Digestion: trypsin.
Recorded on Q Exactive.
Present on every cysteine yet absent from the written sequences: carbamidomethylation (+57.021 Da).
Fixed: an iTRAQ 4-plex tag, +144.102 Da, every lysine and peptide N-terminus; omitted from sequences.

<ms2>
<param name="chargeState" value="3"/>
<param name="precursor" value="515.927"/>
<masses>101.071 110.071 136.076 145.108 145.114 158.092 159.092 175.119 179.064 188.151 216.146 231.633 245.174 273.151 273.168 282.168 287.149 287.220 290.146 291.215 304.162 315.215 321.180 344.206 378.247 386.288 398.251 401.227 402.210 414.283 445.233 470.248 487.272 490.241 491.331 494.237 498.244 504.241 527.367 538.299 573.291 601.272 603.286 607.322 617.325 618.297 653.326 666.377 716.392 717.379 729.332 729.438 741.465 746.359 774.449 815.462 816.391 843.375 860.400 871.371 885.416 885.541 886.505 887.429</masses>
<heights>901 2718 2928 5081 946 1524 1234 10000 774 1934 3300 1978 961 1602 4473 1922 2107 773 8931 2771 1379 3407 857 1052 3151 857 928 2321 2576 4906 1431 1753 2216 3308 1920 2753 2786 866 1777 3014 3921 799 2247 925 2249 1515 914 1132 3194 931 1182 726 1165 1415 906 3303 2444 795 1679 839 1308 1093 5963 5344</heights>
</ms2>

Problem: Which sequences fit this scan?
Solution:
* HYQINQQWER (prob. 99%)

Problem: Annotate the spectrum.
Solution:
* 175.119 = y1
* 145.108 = tag ion
* 573.291 = b3
* 490.241 = y3
* 136.076 = imm Y
* 110.071 = imm H
* 287.149 = b3²⁺
* 282.168 = b1
* 860.400 = y6
* 158.092 = y1-NH3
* 618.297 = y4
* 445.233 = b2
* 746.359 = y5
* 304.162 = y2
* 159.092 = imm W
* 729.332 = y5-NH3
* 101.071 = imm Q
* 601.272 = y4-NH3
* 843.375 = y6-NH3

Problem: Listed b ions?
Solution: b1, b2 and b3.

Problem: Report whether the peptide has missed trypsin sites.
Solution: No, none.